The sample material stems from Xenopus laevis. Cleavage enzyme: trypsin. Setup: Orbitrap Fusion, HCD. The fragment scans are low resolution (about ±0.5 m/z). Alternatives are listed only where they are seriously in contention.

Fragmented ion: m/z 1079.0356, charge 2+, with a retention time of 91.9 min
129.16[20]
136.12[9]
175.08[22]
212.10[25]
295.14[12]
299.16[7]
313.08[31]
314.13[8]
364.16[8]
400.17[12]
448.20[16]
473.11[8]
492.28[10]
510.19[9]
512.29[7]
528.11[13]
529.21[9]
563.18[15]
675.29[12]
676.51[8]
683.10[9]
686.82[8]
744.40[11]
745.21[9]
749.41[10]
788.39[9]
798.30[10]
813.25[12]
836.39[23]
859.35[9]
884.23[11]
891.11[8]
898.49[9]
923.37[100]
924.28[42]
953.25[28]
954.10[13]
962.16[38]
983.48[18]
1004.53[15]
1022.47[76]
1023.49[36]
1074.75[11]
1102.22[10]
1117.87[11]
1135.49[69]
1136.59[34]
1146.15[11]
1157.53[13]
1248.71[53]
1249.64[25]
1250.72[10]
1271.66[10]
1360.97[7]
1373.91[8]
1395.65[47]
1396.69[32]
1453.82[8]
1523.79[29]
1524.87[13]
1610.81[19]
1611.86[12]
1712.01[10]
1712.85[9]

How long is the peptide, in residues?
The peptide has 19 residues.

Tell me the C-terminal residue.
Arginine [R].

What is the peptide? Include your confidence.
FSPNTSQFLLVSSWDSSVR
Confidence: confident

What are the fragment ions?
923.37 is y8, 1022.47 is y9, 1135.49 is y10, 1248.71 is y11, 1395.65 is y12, 924.28 is y8 13C, 962.16 is y17++, 1023.49 is y9 13C, 1136.59 is y10 13C, 1396.69 is y12 13C, 1523.79 is y13, 1249.64 is y11 13C, 836.39 is y7, 175.08 is y1, 1610.81 is y14, 448.20 is y4, 563.18 is y5, 1004.53 is b9-H2O or y9-H2O, 1524.87 is y13 13C, 1611.86 is y14 13C, 744.40 is b7-H2O, 749.41 is y6

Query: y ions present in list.
y1, y4, y5, y6, y7, y8, y9, y10, y11, y12, y13, y14 and y17.

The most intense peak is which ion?
m/z 923.37 is labelled y8, which refers to the last 8 residues (SSWDSSVR), charge 1+.